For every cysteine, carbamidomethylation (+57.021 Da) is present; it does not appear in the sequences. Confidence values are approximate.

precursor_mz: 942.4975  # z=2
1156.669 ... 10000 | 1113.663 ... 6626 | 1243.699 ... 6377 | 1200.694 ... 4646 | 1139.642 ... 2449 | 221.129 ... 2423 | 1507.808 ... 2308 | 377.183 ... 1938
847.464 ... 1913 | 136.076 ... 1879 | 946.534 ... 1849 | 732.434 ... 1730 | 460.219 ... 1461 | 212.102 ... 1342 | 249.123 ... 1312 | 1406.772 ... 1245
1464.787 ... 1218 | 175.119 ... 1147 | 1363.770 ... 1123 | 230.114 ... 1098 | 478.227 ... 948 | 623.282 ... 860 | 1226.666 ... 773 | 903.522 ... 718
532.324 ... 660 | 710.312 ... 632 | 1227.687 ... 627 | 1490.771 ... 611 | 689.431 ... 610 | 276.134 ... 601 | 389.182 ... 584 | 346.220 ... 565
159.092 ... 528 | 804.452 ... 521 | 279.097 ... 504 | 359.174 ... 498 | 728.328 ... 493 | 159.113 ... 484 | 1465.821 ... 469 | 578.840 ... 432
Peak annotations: 1156.669: y10, 1243.699: y11, 1139.642: y10-17, 221.129: a2, 1507.808: y13, 377.183: b3, 847.464: y7, 136.076: imm(Y), 946.534: y8, 732.434: y6, 460.219: b4-18, 212.102: int. QT-18, 249.123: b2, 1406.772: y12, 175.119: y1, 230.114: int. QT, 478.227: b4, 623.282: b5-18, 1226.666: y11-17, 532.324: y4, 710.312: b6-18, 1490.771: y13-17, 276.134: int. FQ, 346.220: y2, 359.174: b3-18, 728.328: b6, 578.840: y10^2+
Leading candidate: TFQTYSPIVDSLSVK(carb)R
Confidence: 90%
Not ruled out: -
Explained intensity: 72% | Bond coverage: 11 of 15 | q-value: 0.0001 | Protein match: Large ribosomal subunit protein bL19 (rplS, Q9HXQ2) | Residues: 74-89 | Order not fixed by the main ion series: T1-F2, P7-I8, S11-L12, S13-V14

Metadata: The sample material stems from Pseudomonas aeruginosa BWHPSA046. Recorded for this sample: strain: PAO1; material: total cell lysate; extract: streptavidin enrichment of desthiobiotin-clicked proteins. The proteins had been digested by trypsin. Mass spectrometer used: Q Exactive Plus. Processing: isotope clusters collapsed and converted to charge 1; other peaks left as measured.